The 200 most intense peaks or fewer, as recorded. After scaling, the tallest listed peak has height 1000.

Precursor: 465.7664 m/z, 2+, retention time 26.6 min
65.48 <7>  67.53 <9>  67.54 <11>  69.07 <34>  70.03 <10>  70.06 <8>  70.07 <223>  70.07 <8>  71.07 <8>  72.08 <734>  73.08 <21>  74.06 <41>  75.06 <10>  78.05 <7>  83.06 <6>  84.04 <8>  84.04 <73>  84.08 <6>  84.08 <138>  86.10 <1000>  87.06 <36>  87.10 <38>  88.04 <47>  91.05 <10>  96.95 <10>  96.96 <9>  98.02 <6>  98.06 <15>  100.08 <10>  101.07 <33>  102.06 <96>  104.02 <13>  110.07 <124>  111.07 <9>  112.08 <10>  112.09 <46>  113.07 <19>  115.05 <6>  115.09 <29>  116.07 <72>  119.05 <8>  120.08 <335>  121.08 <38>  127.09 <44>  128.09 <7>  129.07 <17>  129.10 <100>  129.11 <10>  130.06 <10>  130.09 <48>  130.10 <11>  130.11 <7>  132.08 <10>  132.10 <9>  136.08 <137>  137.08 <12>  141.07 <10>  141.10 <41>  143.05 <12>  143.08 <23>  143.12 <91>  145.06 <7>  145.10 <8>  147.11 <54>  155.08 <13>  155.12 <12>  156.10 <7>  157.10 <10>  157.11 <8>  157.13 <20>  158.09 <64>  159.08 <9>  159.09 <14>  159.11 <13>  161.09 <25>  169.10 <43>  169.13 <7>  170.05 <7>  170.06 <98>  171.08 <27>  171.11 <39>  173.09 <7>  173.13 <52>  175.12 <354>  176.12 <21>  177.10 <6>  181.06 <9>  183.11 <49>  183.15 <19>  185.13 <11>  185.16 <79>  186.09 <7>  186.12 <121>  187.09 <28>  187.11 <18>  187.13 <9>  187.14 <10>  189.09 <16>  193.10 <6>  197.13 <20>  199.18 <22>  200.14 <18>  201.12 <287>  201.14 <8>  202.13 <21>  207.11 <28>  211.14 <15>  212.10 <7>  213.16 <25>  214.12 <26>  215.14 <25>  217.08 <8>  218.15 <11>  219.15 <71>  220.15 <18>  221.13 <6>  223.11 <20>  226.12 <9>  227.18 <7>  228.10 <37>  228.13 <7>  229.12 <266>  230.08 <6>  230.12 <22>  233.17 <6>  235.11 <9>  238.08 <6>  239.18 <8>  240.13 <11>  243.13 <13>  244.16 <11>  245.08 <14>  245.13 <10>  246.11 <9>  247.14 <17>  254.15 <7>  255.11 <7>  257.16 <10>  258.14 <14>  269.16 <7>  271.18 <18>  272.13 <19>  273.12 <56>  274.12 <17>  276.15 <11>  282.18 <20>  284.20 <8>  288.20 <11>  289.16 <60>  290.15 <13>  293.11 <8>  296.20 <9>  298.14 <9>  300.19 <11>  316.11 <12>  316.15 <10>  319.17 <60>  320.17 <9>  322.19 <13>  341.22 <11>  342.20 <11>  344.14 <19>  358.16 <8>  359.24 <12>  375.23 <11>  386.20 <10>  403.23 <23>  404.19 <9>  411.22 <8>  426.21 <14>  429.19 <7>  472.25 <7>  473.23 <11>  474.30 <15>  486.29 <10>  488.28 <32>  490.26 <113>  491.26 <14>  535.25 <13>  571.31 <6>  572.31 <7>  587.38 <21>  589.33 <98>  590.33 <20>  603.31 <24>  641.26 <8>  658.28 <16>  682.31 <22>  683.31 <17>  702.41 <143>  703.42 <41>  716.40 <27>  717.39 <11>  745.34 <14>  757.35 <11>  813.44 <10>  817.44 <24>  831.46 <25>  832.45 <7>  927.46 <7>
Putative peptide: VEIVSIDR
Posterior probability: 99%
Elemental formula: C40H71N11O14
Monoisotopic mass: 929.5182 Da
Bond coverage: 7 of 7
Residues the ladder does not order: none
Interpreted peaks: 72.08 -> immonium V, 73.08 -> immonium V isotope, 84.04 -> immonium E-H2O, 86.10 -> immonium L/I, 87.10 -> immonium L/I isotope, 88.04 -> immonium D, 102.06 -> immonium E, 112.09 -> immonium R-NH3, 129.11 -> immonium R, 157.11 -> y1-H2O, 158.09 -> y1-NH3, 159.11 -> internal VS-CO, 169.10 -> internal VS-H2O, 175.12 -> y1, 176.12 -> y1 isotope, 185.16 -> internal IV-CO, 187.11 -> internal VS, 201.12 -> a2, 202.13 -> a2 isotope, 213.16 -> internal IV, 215.14 -> internal EI-CO, 229.12 -> b2, 230.12 -> b2 isotope, 243.13 -> internal EI, 272.13 -> y2-H2O, 273.12 -> y2-NH3, 282.18 -> internal IVS-H2O, 290.15 -> y2, 298.14 -> internal SID-H2O, 300.19 -> internal IVS, 316.15 -> internal SID, 342.20 -> b3, 386.20 -> y3-NH3, 403.23 -> y3, 472.25 -> y4-H2O, 473.23 -> y4-NH3, 490.26 -> y4, 572.31 -> y5-NH3, 589.33 -> y5, 702.41 -> y6, 703.42 -> y6 isotope, 831.46 -> y7
Likely also present: IDDIVTVR [z=2] - 344.14 -> b3, 375.23 -> y3, 474.30 -> y4, 817.44 -> y7

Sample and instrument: Digestion enzyme: trypsin. The data were collected using HCD fragmentation.